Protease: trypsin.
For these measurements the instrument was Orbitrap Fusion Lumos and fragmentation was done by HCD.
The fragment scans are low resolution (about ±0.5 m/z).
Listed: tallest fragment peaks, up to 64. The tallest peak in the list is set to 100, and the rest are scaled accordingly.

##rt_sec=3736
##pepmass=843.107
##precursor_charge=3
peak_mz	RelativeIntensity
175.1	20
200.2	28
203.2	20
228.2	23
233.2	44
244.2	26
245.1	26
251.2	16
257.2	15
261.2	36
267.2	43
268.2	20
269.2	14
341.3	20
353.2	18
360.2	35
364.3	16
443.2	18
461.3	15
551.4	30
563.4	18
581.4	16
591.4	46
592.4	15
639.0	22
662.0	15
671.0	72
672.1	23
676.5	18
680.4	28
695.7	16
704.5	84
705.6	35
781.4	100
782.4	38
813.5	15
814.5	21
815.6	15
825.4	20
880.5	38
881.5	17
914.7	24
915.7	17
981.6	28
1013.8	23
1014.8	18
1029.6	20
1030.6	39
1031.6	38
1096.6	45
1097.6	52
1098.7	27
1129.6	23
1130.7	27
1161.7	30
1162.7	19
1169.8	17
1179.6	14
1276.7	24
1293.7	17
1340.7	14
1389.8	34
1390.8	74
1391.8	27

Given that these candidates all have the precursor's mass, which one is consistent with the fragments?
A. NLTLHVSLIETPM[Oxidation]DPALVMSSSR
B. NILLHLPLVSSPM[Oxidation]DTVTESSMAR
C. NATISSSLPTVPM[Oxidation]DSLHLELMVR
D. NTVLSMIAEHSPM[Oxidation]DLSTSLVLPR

B = NILLHLPLVSSPM[Oxidation]DTVTESSMAR. The b and y ions that match come to 5 for A, 16 for B, 4 for C and 3 for D.

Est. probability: 99%
Peak identities:
y_1	175.1
a_2	200.2
b_2	228.2
b_3	341.3
y_5	551.4
a_5	563.4
b_5	591.4
b_5 13C	592.4
y_12-H2O 2+	662.0
y_12 2+	671.0
a_6	676.5
y_6	680.4
b_6	704.5
b_6 13C	705.6
y_7	781.4
y_7 13C	782.4
y_8	880.5
y_8 13C	881.5
b_8	914.7
b_8 13C	915.7
y_9	981.6
b_9	1013.8
b_9 13C	1014.8
y_10	1096.6
b_11-H2O	1169.8
y_12	1340.7